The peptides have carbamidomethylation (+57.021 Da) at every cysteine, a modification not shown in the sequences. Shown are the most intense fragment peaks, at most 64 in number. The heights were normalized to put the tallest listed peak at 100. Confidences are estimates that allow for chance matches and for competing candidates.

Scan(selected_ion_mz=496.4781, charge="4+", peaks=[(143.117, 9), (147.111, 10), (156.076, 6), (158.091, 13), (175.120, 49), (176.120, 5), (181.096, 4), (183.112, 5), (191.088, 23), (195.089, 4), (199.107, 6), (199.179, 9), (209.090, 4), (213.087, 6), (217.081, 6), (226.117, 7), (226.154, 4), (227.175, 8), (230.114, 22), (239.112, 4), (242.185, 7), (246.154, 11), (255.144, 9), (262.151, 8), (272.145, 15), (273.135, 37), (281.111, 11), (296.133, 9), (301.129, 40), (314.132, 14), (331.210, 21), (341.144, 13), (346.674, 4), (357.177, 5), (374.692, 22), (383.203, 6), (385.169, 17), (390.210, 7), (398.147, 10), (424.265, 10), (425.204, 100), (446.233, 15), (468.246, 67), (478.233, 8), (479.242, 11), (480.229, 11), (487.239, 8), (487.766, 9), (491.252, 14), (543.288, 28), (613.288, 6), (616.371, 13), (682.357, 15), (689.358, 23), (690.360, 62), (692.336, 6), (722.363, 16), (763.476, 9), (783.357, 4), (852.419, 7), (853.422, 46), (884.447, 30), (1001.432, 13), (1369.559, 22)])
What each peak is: 175.120 y1, 331.210 y3, 446.233 y4, 543.288 y5, 272.145 y5^2+, 296.133 b3, 213.087 b4^2+, 1369.559 b12, 158.091 y1-NH3
Leading candidate: TGHEVACHHPENAPDGVR (probable)
Calculated monoisotopic mass: 1981.8813 Da
Precursor error: +1.0 ppm
Share of listed intensity explained: 17%
Cleavages seen: 7 of 17
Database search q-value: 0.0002
From protein: Glutathione import ATP-binding protein GsiA (gsiA4, A0ABY3YXS7)
Location: 330-347
Species: Streptomyces rimosus

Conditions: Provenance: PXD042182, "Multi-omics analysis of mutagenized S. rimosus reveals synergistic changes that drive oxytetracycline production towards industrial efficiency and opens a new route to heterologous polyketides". Sample origin: Streptomyces rimosus subsp. rimosus. The sample: material: cells. Digestion protease: trypsin. Run on Q Exactive HF. The peak lists were processed by MaxQuant, which moves fragments of known charge to their 1+ m/z.